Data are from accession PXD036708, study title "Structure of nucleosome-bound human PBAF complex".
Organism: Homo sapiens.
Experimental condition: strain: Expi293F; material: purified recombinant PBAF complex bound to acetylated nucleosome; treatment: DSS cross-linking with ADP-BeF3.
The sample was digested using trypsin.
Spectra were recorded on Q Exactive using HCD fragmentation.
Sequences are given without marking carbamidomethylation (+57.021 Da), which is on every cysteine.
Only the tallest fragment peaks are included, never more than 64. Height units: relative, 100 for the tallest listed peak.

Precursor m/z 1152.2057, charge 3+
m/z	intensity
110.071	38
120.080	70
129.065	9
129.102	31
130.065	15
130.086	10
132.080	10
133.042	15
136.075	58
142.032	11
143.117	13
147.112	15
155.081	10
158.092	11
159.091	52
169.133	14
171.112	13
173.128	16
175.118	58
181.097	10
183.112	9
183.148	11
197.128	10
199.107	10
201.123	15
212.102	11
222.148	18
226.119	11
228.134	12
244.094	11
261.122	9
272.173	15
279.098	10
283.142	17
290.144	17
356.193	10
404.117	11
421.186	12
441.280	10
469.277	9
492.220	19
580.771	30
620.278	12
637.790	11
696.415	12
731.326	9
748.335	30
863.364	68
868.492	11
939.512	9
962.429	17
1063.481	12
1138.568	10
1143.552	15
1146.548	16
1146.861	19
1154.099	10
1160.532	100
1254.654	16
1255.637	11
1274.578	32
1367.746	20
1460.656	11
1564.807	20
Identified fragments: 175.118: y1 +R, 290.144: y2 +D, 421.186: y3 +M, 492.220: y4 +A, 620.278: y5 +Q, 748.335: y6 +Q, 863.364: y7 +D, 962.429: y8 +V, 1063.481: y9 +T, 1160.532: y10 +P, 580.771: y10^2+, 1274.578: y11 +N, 637.790: y11^2+, 1460.656: y12 +W, 129.065: b2 +AG, 356.193: b5 +GLG, 469.277: b6 +I, 868.492: b10, 939.512: b11 +A, 1254.654: b14 +DTV, 1367.746: b15 +I, 1138.568: b13-17, 158.092: a3, 441.280: a6, 1146.548: precursor-17^3+, 143.117: internal-GL-28, 171.112: internal-GL, 173.128: internal-TV-28, 181.097: internal-PT-18, 183.112: internal-TV-18, 199.107: internal-PT, 201.123: internal-TV, 212.102: internal-NP, 228.134: internal-IN, 244.094: internal-DQ, 279.098: internal-YD, 120.080: F immonium, 136.075: Y immonium, 159.091: W immonium
Peptide call: AGGLGINLTAADTVIFYDSDWNPTVDQQAMDR [firm]
Precursor mass error: -5.6 ppm | Intensity explained: 71% | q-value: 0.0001 | Species: Homo sapiens | Neutral mass: 3453.595 Da | Order not fixed by the main ion series: A1-G2, G3-G5, N7-A10, D12-V14, F16-D20